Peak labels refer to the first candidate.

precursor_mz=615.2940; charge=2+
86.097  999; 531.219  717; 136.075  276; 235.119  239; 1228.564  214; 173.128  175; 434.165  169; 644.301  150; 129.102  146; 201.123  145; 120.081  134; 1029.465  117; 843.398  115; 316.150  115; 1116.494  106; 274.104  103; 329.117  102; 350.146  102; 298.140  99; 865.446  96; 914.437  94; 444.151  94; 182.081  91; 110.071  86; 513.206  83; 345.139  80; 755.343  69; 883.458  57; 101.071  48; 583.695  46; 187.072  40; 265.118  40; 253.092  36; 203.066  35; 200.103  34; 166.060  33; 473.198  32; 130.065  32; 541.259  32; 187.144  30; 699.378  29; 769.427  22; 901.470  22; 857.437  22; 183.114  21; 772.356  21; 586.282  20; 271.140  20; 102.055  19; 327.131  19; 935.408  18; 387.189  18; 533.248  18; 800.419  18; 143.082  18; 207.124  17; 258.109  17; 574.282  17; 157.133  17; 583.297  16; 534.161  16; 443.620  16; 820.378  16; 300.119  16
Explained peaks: imm. L/I 86.097, imm. Q 101.071, imm. H 110.071, imm. Y 136.075, AA internal 143.082, a2+ 173.128, y1+ 182.081, b2-H2O+ 183.114, DA internal 187.072, AQ internal 200.103, b2+ 201.123, SD internal 203.066, PH-CO internal 207.124, PH internal 235.119, HD internal 253.092, DAA internal 258.109, AAQ internal 271.140, SDA internal 274.104, b3-H2O+ 298.140, b3+ 316.150, SDAA internal 345.139, PHD internal 350.146, b4+ 387.189, y3+ 434.165, y4-H2O+ 513.206, y4+ 531.219, b6+ 586.282, y5+ 644.301, y6-NH3+ 755.343, y6+ 772.356, y7+ 843.398, y8+ 914.437, y9+ 1029.465, y10+ 1116.494
Leading candidate: ISDAAQLPHDY
Probability: 99%
Modifications: none; Formula: C54H80N14O19; Theoretical neutral mass: 1228.5724 Da; Bond coverage: 9 of 10; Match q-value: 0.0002; Protein match: Eukaryotic translation initiation factor 4E-binding protein 2 (EIF4EBP2, Q13542); Protein positions: 24-34; Protein's organism: Homo sapiens; Order taken from the database: H9-D10

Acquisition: The material is from Homo sapiens. The peptides were measured without protease digestion. Spectrometer: orbitrap.